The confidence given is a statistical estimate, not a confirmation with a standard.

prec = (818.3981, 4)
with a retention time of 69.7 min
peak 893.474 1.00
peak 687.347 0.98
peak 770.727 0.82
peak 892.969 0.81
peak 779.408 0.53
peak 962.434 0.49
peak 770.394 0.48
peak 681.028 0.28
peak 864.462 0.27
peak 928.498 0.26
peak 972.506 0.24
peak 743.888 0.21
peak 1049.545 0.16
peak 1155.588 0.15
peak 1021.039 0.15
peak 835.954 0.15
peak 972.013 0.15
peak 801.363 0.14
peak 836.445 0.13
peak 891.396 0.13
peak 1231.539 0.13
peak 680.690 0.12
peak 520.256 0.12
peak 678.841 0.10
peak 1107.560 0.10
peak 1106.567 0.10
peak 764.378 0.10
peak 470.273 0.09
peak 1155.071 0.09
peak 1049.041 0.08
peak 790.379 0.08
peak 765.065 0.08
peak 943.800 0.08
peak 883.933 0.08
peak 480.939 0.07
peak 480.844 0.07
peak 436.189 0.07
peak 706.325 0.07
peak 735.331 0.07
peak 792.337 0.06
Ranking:
- GAQGEPHDVAPN[+0.9840]GPSAGGLAIPQSSSSSSRPPTR (85%)
- other (15%)
Calculated mass: 3269.5661 Da; Error: -0.9 ppm; Explained intensity: 85%; Bonds covered: 15 of 33; Source protein: Serine/threonine-protein kinase PAK 4 (PAK4, O96013); Location: 219-252; Observed mass: 3269.563 Da
Labelled peaks:
470.273: y(4)
520.256: PHDVA internal
678.841: y(13)-NH3++
680.690: y(21)+++
681.028: y(21)+++ isotope
687.347: y(13)++
735.331: b(16)-NH3++
743.888: y(14)++
770.394: y(24)+++
770.727: y(24)+++ isotope
779.408: y(15)++
792.337: b(8)
835.954: y(16)++
864.462: y(17)++
891.396: b(9)
892.969: y(18)++
893.474: y(18)++ isotope
928.498: y(19)++
962.434: b(10)
972.013: y(20)++
972.506: y(20)++ isotope
1049.041: y(22)++
1049.545: y(22)++ isotope
1106.567: y(23)++
1155.071: y(24)++
1231.539: b(13)

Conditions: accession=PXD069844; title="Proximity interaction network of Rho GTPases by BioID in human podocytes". The sample is from Homo sapiens. Sample details: material: immortalized podocytes, streptavidin pulldown; treatment: BioID bait Rac1; genotype: nucleotide-free mutant. Cleavage enzyme: trypsin. Spectrometer: Orbitrap Fusion.